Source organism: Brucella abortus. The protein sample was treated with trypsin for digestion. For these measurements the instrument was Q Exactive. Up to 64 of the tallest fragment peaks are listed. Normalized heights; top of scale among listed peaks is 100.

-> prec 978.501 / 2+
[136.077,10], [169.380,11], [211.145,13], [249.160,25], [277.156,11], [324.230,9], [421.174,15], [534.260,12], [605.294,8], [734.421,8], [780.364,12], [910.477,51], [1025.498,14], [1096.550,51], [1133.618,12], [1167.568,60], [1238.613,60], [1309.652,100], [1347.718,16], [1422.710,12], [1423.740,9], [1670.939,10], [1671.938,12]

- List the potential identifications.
  LYEQIAAAADWSSYVIR
Est. probability: 0.99

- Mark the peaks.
  1309.652 y12; 1167.568 y10; 1238.613 y11; 1096.550 y9; 910.477 y7; 249.160 a2; 421.174 internal YEQ; 1025.498 y8; 534.260 b4; 1422.710 y13; 277.156 b2; 136.077 Y immonium

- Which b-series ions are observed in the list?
  b2 and b4.

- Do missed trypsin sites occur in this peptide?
  Zero missed sites.

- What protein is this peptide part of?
  Acetyltransferase, GNAT family (BruAb1_1881, Q57AZ1), residues 133 to 149.